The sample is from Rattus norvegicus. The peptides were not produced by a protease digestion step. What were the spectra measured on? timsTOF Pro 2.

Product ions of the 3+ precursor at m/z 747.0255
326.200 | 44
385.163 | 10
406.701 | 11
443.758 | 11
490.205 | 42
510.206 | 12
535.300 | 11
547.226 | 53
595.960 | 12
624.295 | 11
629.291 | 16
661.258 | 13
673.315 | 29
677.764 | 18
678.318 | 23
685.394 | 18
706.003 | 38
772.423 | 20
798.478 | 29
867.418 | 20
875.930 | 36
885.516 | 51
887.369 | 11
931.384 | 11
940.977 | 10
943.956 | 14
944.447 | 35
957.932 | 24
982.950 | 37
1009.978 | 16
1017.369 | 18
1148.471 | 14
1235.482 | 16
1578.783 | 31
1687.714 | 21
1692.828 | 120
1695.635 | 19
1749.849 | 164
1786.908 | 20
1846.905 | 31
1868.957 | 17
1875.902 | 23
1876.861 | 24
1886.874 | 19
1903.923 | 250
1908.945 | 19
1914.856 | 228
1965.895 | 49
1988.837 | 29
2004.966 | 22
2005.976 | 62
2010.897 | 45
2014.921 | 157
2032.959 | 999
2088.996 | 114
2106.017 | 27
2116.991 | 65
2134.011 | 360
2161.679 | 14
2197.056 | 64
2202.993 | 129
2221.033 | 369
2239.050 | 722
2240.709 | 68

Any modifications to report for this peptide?
No, there is none to report.

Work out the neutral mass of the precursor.
Take the m/z, subtract 1.00728, multiply what remains by 3, and you get 2238.055 Da.

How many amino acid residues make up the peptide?
The peptide is 22 residues long.

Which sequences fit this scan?
KKPSPFLSPSGDHEANGPGETS
Confidence in the match: near certain
Not ruled out: none in contention

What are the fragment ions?
490.205 -> y5 | 547.226 -> y6 | 661.258 -> y7 | 677.764 -> y14^2 | 685.394 -> b6 | 798.478 -> b7 | 885.516 -> b8 | 535.300 -> b10^2 | 1578.783 -> b15 | 1692.828 -> b16 | 1749.849 -> b17 | 1846.905 -> b18 | 1903.923 -> b19 | 2032.959 -> b20 | 2134.011 -> b21 | 982.950 -> y20-18^2 | 1886.874 -> b19-17 | 943.956 -> b19-17^2 | 2014.921 -> b20-18 | 2116.991 -> b21-17 | 1875.902 -> a19 | 2004.966 -> a20 | 2106.017 -> a21 | 2239.050 -> precursor | 385.163 -> PGET internal

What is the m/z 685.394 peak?
m/z 685.394 = b6; the first 6 residues (KKPSPF), charge 1+.

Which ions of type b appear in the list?
b6, b7, b8, b10, b15, b16, b17, b18, b19, b20 and b21.